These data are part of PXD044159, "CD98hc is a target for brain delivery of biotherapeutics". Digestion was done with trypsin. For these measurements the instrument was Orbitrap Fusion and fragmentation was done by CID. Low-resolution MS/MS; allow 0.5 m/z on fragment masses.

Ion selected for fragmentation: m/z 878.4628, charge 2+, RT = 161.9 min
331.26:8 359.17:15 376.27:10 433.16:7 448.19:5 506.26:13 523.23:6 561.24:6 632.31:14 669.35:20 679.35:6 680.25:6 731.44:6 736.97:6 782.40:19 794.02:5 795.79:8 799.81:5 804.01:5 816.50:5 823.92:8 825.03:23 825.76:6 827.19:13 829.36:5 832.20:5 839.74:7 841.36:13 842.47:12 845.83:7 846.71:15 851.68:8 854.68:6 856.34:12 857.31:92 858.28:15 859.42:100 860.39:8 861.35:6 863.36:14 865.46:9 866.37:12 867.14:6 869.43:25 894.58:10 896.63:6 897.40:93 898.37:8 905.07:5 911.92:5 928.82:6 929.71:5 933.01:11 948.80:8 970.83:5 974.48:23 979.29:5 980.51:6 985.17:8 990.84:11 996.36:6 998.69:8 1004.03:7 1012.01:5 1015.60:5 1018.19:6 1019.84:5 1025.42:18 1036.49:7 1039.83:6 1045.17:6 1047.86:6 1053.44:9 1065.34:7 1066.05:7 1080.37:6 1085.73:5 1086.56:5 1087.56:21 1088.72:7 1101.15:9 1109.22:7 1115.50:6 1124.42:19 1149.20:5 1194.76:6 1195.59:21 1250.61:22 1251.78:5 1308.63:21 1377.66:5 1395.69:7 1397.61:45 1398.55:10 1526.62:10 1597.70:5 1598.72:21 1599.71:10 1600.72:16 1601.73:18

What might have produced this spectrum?
(+229.16)-EFYLDQVALSWR - 99%

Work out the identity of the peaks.
331.26 -> a1, 359.17 -> b1, 448.19 -> y3, 506.26 -> b2, 561.24 -> y4, 632.31 -> y5, 669.35 -> b3, 731.44 -> y6, 782.40 -> b4, 841.36 -> y7-18, 859.42 -> y7, 860.39 -> y7 M+1, 897.40 -> b5, 898.37 -> b5 M+1, 974.48 -> y8, 1025.42 -> b6, 1087.56 -> y9, 1088.72 -> y9 M+1, 1124.42 -> b7, 1195.59 -> b8, 1250.61 -> y10, 1251.78 -> y10 M+1, 1308.63 -> b9, 1377.66 -> b10-18, 1395.69 -> b10, 1397.61 -> y11, 1398.55 -> y11 M+1